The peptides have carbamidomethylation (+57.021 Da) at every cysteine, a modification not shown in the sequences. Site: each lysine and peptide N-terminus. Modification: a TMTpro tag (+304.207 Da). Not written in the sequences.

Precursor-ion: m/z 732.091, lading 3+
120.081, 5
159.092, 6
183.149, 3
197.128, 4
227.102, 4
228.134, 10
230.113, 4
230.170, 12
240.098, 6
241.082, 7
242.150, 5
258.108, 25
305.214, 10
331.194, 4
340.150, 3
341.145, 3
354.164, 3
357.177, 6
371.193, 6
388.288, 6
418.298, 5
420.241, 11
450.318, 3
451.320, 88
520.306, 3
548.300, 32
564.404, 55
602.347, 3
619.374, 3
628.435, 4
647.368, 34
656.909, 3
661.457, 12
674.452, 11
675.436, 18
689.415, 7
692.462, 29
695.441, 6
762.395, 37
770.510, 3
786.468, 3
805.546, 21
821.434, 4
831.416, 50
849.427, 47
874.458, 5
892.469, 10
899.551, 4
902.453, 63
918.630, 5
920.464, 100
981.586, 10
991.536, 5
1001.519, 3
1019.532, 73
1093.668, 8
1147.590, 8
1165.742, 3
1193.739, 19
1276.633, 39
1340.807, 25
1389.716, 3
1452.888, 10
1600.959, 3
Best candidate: DQVDSAVQELLQLK
Est. probability: 0.99
Not ruled out: none in contention
Modifications: only the fixed ones
Chemical formula: C84[13C]14H166N20[15N]4O31
Theoretical neutral mass: 2193.2502 Da
Cleavages seen: 13 of 13
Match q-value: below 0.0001
Taxon: Mus musculus
Order not shown by the fragments: none
Fragment matches: 228.134 (internal QV) | 230.113 (internal QE-CO) | 240.098 (internal QE-H2O) | 242.150 (internal LQ) | 258.108 (internal QE) | 305.214 (whole tag) | 357.177 (internal VQE) | 371.193 (internal QEL) | 420.241 (b1) | 451.320 (y1) | 520.306 (a2) | 548.300 (b2) | 564.404 (y2) | 619.374 (a3) | 647.368 (b3) | 674.452 (y3-H2O) | 675.436 (y3-NH3) | 692.462 (y3) | 762.395 (b4) | 805.546 (y4) | 821.434 (a5) | 831.416 (b5-H2O) | 849.427 (b5) | 892.469 (a6) | 902.453 (b6-H2O) | 918.630 (y5) | 920.464 (b6) | 991.536 (a7) | 1001.519 (b7-H2O) | 1019.532 (b7) | 1147.590 (b8) | 1276.633 (b9) | 1389.716 (b10)

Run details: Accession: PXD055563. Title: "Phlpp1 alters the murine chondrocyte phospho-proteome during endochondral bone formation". Origin (species): Mus musculus. The sample: material: chondrocytes; extract: total protein (unenriched); fraction: 05. Digestion of the proteins employed trypsin. The data come from Orbitrap Fusion Lumos.